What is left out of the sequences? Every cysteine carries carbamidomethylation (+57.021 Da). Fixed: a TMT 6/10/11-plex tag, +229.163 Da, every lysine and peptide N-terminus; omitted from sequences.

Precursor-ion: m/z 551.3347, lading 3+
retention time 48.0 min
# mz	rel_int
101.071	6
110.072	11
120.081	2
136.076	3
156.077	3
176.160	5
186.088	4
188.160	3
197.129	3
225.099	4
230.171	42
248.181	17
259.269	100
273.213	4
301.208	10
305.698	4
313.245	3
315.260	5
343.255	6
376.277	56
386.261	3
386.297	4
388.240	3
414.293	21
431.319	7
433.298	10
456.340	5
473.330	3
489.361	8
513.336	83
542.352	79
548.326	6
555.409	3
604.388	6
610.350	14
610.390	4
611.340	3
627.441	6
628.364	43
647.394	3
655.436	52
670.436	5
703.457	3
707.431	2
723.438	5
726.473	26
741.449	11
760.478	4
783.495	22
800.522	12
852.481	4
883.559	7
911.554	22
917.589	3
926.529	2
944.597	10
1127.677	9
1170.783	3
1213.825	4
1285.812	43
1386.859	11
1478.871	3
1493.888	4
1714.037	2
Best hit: AIQLAGQIDHK, near certain
Formula: C68[13C]8H128N18[15N]2O20; Mass error: -0.0 ppm; Bonds covered: 10 of 10; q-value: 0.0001; Neutral mass: 1650.982 Da; Order taken from the database: none
Identified fragments: 513.34 = y2 | 542.35 = b3 | 376.28 = y1 | 655.44 = b4 | 628.36 = y3 | 230.17 = tag ion | 726.47 = b5 | 783.50 = b6 | 911.55 = b7 | 414.29 = b2 | 610.35 = y3-H2O | 741.45 = y4 | 110.07 = immonium H | 301.21 = b1 | 883.56 = a7 | 101.07 = immonium Q | 627.44 = a4 | 723.44 = y4-H2O | 852.48 = y5-NH3 | 186.09 = internal-GQ | 273.21 = a1 | 386.30 = a2 | 611.34 = y3-NH3 | 926.53 = y6

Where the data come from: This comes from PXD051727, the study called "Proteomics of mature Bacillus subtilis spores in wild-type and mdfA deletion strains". In terms of species, the sample is from Bacillus subtilis PY79. Experimental condition: strain: PY79; material: mature spores; extract: high pH reversed-phase peptide fraction; fraction: 5. Enzyme: trypsin. Note that the instrument was Orbitrap Fusion.